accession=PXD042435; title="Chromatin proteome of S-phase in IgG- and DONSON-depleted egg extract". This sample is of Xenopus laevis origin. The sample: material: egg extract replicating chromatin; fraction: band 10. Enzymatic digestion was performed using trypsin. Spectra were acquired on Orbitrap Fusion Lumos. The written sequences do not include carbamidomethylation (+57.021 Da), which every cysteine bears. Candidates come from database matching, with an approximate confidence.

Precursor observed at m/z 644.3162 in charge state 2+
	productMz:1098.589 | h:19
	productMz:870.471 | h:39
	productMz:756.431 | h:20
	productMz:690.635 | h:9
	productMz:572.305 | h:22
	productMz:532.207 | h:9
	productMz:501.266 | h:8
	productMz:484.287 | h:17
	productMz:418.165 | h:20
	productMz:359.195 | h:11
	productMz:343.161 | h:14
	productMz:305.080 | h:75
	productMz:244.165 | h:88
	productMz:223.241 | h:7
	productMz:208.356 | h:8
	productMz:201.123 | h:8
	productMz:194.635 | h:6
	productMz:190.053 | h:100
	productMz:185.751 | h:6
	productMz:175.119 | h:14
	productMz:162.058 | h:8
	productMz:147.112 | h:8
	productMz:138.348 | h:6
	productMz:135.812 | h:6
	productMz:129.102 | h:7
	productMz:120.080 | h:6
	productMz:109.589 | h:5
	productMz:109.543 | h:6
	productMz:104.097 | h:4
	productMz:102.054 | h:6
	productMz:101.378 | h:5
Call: (ac)-M(ox)DLNLAAAADPK [0.99]
Elemental formula: C54H90N14O20S
Monoisotopic mass: 1286.6177 Da
Precursor mass error: +0.2 ppm
Bonds covered: 9 of 11
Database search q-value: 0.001
Protein: Immortalization up-regulated protein-like (c8h19orf33.L, A0A8J0TBG6)
Precursor neutral mass: 1286.618 Da
Peak assignments:
- 129.10: y1-H2O
- 147.11: y1
- 162.06: a1
- 190.05: b1
- 244.17: y2
- 305.08: b2
- 343.16: internal-DLN
- 359.20: y3
- 418.17: b3
- 501.27: y5
- 532.21: b4
- 572.31: y6
- 756.43: y8
- 870.47: y9
- 1098.59: y11